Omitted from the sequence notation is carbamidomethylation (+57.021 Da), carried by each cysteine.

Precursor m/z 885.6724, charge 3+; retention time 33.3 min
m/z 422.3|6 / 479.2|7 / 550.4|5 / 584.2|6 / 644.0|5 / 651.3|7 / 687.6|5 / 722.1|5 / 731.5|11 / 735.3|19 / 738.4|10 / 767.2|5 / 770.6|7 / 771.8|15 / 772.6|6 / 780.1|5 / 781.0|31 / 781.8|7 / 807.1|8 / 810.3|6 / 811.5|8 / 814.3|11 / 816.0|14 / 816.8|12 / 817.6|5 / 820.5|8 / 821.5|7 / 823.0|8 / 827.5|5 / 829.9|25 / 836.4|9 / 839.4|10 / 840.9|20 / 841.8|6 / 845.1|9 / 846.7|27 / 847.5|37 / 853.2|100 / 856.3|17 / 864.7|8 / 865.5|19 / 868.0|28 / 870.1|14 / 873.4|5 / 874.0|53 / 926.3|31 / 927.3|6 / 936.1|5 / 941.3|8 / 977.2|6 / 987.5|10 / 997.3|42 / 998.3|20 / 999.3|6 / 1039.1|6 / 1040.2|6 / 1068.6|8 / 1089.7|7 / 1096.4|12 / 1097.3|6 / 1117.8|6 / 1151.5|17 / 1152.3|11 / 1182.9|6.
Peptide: GES(ph)PACS(ph)DHESGNAVASTSTAGFQK 70%; or GES(ph)PACSDHES(ph)GNAVASTSTAGFQK 30%
The fragments leave the site open.
Measured neutral mass: 2653.995 Da
Interpreted peaks, taking the likeliest candidate: 422.3 (y3+), 479.2 (y4+), 550.4 (y5+), 651.3 (y6+), 687.6 (b12++), 731.5 (b14-H3PO4++), 738.4 (y7+), 780.1 (b14++), 781.0 (b15-H3PO4++), 816.0 (b16-H3PO4++), 829.9 (b15++), 839.4 (y8+), 846.7 (y17++), 853.2 (precursor-H3PO4+++), 856.3 (b16-H2O++), 865.5 (b16++), 926.3 (y9+), 927.3 (y9+ M+1), 987.5 (y19++), 997.3 (y10+), 998.3 (y10+ M+1), 1096.4 (y11+), 1097.3 (y11+ M+1), 1151.5 (y22++)

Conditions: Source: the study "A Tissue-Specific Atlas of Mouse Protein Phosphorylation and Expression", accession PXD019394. The sample was prepared from Mus musculus. Experimental condition: run type: fraction series; material: testis; extract: phosphopeptides, SCX-IMAC enrichment; fraction: 4. Enzyme: trypsin. Measured on LTQ Orbitrap (CID). Low-resolution MS/MS; allow 0.5 m/z on fragment masses.